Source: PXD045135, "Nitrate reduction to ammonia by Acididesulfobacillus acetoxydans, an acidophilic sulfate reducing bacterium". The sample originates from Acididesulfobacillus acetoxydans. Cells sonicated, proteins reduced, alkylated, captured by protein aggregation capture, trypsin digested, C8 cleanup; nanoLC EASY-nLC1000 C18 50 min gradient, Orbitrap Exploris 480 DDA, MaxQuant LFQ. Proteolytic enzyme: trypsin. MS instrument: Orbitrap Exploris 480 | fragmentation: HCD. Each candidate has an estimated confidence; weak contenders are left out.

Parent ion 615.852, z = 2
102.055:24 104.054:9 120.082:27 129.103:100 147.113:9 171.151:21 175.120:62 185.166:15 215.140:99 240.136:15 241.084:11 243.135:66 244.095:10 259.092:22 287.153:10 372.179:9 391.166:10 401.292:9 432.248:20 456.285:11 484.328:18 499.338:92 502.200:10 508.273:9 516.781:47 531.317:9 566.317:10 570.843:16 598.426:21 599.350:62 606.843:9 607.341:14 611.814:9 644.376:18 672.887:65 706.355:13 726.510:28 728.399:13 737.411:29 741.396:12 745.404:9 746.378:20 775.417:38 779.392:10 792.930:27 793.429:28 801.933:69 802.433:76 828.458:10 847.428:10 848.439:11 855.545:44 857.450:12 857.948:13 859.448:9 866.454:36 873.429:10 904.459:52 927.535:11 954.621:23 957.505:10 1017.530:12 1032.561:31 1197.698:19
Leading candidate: VVKEMGADILR
P(correct): 99%
Calculated mass: 1229.6802 Da
Matched intensity: 23%
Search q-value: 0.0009
Precursor neutral mass: 1229.689 Da
What each peak is:
102.055 24 Imm-E
104.054 9 Imm-M
120.082 27 ?
129.103 100 ?
147.113 9 ?
171.151 21 a2
175.120 62 y1
185.166 15 ?
215.140 99 ?
240.136 15 ?
241.084 11 ?
243.135 66 ?
244.095 10 int GAD
259.092 22 ?
287.153 10 ?
372.179 9 ?
391.166 10 ?
401.292 9 y3
432.248 20 ?
456.285 11 b4
484.328 18 ?
499.338 92 ?
502.200 10 ?
508.273 9 y9-NH3²⁺
516.781 47 y9²⁺
531.317 9 ?
566.317 10 y10²⁺
570.843 16 ?
598.426 21 ?
599.350 62 ?
606.843 9 prec-H2O²⁺
607.341 14 prec-NH3²⁺
611.814 9 ?
644.376 18 y6
672.887 65 ?
706.355 13 ?
726.510 28 ?
728.399 13 ?
737.411 29 ?
741.396 12 ?
745.404 9 ?
746.378 20 ?
775.417 38 y7
779.392 10 ?
792.930 27 ?
793.429 28 ?
801.933 69 ?
802.433 76 ?
828.458 10 ?
847.428 10 ?
848.439 11 ?
855.545 44 ?
857.450 12 ?
857.948 13 ?
859.448 9 ?
866.454 36 ?
873.429 10 ?
904.459 52 y8
927.535 11 ?
954.621 23 ?
957.505 10 ?
1017.530 12 ?
1032.561 31 y9
1197.698 19 ?
Probably mixed in: LEEEFGGEVEKVPVKR, 3+, precursor 615.67. Ions: 243.135 -> b2; 372.179 -> b3; 499.338 -> y4; 855.545 -> y7; 954.621 -> y8; 1197.698 -> y11